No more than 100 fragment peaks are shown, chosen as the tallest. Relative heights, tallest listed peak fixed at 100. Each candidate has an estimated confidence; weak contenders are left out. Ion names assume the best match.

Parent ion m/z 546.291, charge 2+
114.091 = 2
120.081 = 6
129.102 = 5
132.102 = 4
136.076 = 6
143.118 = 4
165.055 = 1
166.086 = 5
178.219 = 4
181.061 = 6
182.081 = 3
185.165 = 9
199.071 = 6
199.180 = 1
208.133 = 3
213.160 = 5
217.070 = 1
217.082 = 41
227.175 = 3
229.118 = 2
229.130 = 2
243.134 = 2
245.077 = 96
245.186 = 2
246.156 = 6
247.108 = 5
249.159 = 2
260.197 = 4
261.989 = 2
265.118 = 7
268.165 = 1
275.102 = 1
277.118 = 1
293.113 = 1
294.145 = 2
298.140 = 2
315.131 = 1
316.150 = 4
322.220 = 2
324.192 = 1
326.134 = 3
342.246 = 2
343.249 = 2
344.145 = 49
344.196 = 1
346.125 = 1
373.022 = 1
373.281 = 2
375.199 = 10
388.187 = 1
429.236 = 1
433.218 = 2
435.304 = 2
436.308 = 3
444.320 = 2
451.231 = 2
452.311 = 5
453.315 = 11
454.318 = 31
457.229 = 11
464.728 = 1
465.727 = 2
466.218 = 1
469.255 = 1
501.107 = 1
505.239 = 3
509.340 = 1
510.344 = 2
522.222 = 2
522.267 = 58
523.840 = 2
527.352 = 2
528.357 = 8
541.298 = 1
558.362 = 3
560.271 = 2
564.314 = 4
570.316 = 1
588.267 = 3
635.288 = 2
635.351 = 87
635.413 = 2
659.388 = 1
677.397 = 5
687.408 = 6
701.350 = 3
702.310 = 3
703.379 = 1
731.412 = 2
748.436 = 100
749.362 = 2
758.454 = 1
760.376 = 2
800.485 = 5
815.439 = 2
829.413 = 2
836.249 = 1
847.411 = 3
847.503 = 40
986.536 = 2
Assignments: y2 at 246.156 | y3 at 375.199 | y4 at 522.267 | y5 at 635.351 | y6 at 748.436 | y7 at 847.503 | b2 at 245.077 | b3 at 344.145 | b4 at 457.229 | b5 at 570.316 | y2-17 at 229.130 | y4-17 at 505.239 | y6-17 at 731.412 | b3-18 at 326.134 | a2 at 217.082 | a3 at 316.150 | a4 at 429.236 | internal VL-28 at 185.165 | internal LL-28 at 199.180 | internal VL at 213.160 | internal LL at 227.175 | internal EV at 229.118 | internal FE at 277.118 | internal FER at 433.218 | imm F at 120.081
Call: DEVLLFERA
Confidence: 0.99
Modifications: none | Formula: C49H78N12O16 | Calculated monoisotopic mass: 1090.5659 Da | Intensity explained: 70% | Cleavages seen: 6 of 8 | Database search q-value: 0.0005 | Measured neutral mass: 1090.567 Da | Order not fixed by the main ion series: D1-E2, R8-A9

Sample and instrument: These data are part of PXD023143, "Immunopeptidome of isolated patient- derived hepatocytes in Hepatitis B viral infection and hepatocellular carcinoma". Sample origin: Homo sapiens. Recorded for this sample: extract: HLA-I bound peptides (immunoprecipitation). The peptides were not produced by a protease digestion step. Fragmentation by HCD; spectra measured on Orbitrap Fusion Lumos.